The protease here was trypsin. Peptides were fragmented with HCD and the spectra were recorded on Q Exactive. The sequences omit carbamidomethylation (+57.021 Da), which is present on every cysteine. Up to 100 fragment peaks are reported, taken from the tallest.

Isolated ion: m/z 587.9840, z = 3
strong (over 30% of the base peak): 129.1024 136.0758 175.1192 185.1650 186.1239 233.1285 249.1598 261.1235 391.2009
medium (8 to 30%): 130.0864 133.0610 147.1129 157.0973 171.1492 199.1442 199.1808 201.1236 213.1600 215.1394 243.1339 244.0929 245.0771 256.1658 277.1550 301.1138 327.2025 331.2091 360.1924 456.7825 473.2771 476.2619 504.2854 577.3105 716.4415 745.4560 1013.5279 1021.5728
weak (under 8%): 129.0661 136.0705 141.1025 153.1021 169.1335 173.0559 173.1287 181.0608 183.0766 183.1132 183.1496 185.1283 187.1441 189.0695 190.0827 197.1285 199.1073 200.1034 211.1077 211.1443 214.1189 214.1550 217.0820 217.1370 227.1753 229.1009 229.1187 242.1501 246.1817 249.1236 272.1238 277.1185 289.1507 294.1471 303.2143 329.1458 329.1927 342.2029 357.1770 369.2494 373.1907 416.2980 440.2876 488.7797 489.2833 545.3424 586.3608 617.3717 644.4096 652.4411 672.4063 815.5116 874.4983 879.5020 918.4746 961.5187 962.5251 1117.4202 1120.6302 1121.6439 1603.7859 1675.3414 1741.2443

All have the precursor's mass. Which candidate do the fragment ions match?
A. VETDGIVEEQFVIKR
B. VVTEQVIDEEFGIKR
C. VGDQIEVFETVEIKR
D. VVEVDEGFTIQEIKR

C. b and y ions with a match: 4 for A, 5 for B, 11 for C and 5 for D.

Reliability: 0.99
Assignments: 175.1192 = y1, 303.2143 = y2, 416.2980 = y3, 545.3424 = y4, 644.4096 = y5, 745.4560 = y6, 874.4983 = y7, 1021.5728 = y8, 1120.6302 = y9, 157.0973 = b2, 272.1238 = b3, 129.1024 = a2